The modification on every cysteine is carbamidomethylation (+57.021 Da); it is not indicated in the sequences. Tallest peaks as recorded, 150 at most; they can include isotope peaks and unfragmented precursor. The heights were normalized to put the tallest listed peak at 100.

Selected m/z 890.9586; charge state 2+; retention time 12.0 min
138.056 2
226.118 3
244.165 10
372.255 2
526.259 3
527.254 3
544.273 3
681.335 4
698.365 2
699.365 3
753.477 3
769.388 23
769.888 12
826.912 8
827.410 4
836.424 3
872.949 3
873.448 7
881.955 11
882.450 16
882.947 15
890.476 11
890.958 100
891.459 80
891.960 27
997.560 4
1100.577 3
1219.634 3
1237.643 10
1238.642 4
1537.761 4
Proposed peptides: {"KDNSVHW[+31.9898]ERPQKPK": "weak, 40%"}
Observed mass: 1779.903 Da
What each peak is:
b2-H2O	226.118
y2	244.165
y3	372.255
b5-H2O	526.259
b5-NH3	527.254
b5	544.273
b6	681.335
y6	753.477
b12++	769.388
b12++ 13C	769.888
y13++	826.912
y13++ 13C	827.410
precursor-H2O++	881.955
precursor-NH3++	882.450
precursor-NH3++ 13C	882.947
precursor++	890.958
precursor++ 13C	891.459
precursor++ 13C2	891.960
y8	1100.577
y9-H2O	1219.634
y9	1237.643
y9 13C	1238.642
b12	1537.761

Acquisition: The sample was prepared from Homo sapiens. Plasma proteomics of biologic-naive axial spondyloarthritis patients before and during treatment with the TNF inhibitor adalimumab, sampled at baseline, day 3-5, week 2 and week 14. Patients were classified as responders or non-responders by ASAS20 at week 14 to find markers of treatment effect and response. Digestion protease: trypsin. MS used: Q Exactive HF.